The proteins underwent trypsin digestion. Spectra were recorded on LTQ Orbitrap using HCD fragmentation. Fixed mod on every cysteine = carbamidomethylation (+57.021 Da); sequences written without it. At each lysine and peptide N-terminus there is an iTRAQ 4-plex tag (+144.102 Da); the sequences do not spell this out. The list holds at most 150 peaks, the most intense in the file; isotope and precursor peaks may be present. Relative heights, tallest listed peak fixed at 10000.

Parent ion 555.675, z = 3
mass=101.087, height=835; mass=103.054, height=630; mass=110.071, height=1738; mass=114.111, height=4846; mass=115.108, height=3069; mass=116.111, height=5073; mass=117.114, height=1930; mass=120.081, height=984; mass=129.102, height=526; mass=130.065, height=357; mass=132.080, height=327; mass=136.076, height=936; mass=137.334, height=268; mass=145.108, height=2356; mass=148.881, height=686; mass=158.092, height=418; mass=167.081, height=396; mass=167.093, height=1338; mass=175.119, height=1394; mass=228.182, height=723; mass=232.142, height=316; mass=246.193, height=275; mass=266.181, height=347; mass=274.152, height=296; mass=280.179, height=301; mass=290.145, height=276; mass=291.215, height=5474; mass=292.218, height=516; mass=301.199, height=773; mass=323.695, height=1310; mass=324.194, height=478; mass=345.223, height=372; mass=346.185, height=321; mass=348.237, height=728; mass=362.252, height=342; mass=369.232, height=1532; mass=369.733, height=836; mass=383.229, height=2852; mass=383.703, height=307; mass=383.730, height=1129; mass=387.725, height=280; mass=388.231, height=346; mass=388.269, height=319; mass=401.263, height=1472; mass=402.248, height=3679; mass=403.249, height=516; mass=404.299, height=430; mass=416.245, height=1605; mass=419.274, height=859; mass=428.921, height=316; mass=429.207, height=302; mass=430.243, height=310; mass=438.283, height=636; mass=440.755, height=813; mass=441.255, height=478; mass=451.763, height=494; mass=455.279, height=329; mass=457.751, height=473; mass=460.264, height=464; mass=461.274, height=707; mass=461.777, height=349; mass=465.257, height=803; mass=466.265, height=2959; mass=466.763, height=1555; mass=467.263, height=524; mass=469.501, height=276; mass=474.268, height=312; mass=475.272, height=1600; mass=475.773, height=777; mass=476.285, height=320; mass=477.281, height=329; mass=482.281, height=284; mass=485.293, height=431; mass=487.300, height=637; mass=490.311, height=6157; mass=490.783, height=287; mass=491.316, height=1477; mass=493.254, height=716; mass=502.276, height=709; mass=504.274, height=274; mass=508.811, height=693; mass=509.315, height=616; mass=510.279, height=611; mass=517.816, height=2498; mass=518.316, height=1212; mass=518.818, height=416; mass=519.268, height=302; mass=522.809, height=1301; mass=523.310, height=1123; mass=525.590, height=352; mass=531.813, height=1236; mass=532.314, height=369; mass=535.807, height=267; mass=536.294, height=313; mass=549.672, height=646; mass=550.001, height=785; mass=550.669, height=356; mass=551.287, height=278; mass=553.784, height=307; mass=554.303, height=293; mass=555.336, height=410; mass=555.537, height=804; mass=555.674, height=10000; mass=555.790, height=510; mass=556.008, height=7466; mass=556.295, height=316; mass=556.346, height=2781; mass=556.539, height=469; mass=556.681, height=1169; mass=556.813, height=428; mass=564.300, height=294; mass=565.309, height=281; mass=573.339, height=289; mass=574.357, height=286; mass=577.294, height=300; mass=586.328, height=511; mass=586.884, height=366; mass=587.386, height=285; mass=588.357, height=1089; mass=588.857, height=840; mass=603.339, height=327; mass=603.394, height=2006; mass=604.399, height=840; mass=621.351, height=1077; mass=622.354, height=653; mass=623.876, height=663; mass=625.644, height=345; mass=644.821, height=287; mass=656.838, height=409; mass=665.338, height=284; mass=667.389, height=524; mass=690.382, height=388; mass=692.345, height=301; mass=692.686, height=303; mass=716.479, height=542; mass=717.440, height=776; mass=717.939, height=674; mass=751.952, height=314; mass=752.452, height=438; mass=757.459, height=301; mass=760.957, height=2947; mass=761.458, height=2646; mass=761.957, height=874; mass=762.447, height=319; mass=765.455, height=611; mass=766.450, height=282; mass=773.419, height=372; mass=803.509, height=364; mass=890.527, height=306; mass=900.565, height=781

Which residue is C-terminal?
K, that is, lysine.

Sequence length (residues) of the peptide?
11 residues long.

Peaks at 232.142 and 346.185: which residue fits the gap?
The gap comes to 114.043. The residue that fits is asparagine (N), residue mass 114.043.

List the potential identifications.
SNFKPSLLAQK, very strong, 99%

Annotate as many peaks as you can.
555.674 = parent^3+, 556.008 = parent^3+ M+1, 490.311 = y3, 291.215 = y1, 116.111 = tag reporter, 114.111 = tag reporter, 402.248 = y2-NH3, 115.108 = tag reporter, 466.265 = b6-H2O^2+, 383.229 = b4^2+, 556.346 = parent^3+ M+2, 145.108 = intact tag, 603.394 = y4, 117.114 = tag reporter, 475.272 = b6^2+, 466.763 = b6-H2O^2+ M+1, 491.316 = y3 M+1, 401.263 = y2-H2O, 522.809 = b7-H2O^2+, 531.813 = b7^2+, 556.681 = parent^3+ M+3, 383.730 = b4^2+ M+1, 523.310 = b7-H2O^2+ M+1, 588.357 = b8^2+, 120.081 = F immonium, 419.274 = y2, 588.857 = b8^2+ M+1, 604.399 = y4 M+1, 465.257 = a3, 550.001 = parent-NH3^3+, 900.565 = y7, 475.773 = b6^2+ M+1, 717.440 = y10^2+, 493.254 = b3, 717.939 = y10^2+ M+1, 623.876 = b9^2+, 549.672 = parent-H2O^3+, 765.455 = b4, 716.479 = y5, 467.263 = b6-H2O^2+ M+2, 292.218 = y1 M+1, 403.249 = y2-NH3 M+1, 532.314 = b7^2+ M+1, 586.884 = y8^2+, 803.509 = y6, 346.185 = b2, 232.142 = b1, 587.386 = y8^2+ M+1

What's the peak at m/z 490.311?
The peak at m/z 490.311 is the ion y3, which here means the last 3 residues (AQK), charge 1+.